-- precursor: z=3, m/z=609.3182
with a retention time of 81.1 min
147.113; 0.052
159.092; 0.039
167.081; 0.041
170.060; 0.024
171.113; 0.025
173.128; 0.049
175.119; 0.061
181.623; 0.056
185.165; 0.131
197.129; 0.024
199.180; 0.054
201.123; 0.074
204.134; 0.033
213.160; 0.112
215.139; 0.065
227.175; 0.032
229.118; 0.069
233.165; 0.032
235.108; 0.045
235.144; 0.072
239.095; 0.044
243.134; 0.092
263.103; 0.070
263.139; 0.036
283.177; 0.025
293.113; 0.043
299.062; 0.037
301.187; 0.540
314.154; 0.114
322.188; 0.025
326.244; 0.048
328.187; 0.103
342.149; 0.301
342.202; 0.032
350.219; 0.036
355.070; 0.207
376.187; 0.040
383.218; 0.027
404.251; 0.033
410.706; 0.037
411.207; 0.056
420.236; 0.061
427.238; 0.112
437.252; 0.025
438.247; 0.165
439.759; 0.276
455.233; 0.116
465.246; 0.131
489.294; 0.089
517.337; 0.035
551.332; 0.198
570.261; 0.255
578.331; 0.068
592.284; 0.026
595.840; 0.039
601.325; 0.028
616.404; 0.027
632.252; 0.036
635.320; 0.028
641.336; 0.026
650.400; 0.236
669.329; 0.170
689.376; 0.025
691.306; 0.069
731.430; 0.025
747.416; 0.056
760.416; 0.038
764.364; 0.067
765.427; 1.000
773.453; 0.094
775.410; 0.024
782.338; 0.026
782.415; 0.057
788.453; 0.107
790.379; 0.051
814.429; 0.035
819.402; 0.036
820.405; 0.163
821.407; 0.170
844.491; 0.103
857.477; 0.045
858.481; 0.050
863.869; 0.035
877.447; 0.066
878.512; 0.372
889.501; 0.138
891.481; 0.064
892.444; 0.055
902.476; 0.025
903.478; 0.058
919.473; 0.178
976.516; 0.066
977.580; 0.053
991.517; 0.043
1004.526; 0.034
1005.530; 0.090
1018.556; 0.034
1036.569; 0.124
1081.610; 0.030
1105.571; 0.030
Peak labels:
ion	m/z
y1	147.113
a2	235.144
b2	263.139
y4	404.251
y5	517.337
y6	616.404
y13 2+	689.376
b6	691.306
y7	731.430
y8	788.453
b7	790.379
y9	889.501
y10-H2O	1018.556
y10	1036.569
Best candidate: VYEGQNVFTGDVISGLK
Confidence: 0.90
Not ruled out: n/a
Formula: C82H128N20O27
Precursor error: +3.8 ppm
Cleavages seen: 11 of 16
Protein match: Alpha-galactosidase (Naga, G3I0F7)
Position in protein: 365-381
Protein's organism: Cricetulus griseus
Residues the ladder does not order: V1-Y2, E3-G4, Q5-N6, S14-L16

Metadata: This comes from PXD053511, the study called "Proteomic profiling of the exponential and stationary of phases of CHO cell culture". Sample: Cricetulus griseus. Conditions of this sample: strain: CHO-K1GS (non-antibody producing); material: cell pellet; medium: CD FortiCHO with 4 mM L-glutamine; treatment: cycloheximide before harvest; dose: 100 µg/ml for 5 min; time: 96 h (exponential phase). Protease: trypsin. These are HCD spectra acquired on Orbitrap Eclipse.